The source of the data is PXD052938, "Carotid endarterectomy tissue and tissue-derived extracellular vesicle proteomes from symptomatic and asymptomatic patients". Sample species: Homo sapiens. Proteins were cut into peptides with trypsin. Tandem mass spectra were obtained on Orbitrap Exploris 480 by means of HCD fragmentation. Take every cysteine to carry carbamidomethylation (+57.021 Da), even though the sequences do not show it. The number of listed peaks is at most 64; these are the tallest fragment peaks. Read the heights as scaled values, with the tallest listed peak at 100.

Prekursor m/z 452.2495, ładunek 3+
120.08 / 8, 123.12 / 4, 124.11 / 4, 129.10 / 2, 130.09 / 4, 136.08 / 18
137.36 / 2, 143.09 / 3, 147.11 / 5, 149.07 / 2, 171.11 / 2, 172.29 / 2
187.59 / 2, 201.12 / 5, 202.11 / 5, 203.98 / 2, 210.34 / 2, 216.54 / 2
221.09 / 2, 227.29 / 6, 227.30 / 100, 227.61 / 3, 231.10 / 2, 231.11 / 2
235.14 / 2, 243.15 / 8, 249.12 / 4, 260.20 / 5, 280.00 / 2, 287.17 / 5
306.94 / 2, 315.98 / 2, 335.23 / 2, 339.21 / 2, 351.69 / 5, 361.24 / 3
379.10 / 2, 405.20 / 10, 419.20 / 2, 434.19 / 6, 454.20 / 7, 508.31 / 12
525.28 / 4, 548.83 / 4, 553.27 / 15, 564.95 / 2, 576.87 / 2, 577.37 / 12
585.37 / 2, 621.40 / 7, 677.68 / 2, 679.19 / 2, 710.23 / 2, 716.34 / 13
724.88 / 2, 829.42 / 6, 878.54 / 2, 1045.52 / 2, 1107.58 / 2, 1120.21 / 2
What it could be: {"EEGRVYLFTIK": 0.99}
Modified residues: none; Formula: C63H99N15O18; Calculated mass: 1353.7293 Da; Mass error: -1.9 ppm; Protein match: Integrin alpha-2 (ITGA2, P17301); Organism: Homo sapiens; Measured neutral mass: 1353.727 Da
Fragment annotation: 147.11 is y1, 260.20 is y2, 361.24 is y3, 508.31 is y4, 621.40 is y5, 548.83 is y9^2, 129.10 is y1-H2O, 130.09 is y1-NH3, 454.20 is b4-H2O, 227.61 is b4-H2O^2, 553.27 is b5-H2O, 716.34 is b6-H2O, 829.42 is b7-H2O, 231.10 is a2, 120.08 is immonium F, 136.08 is immonium Y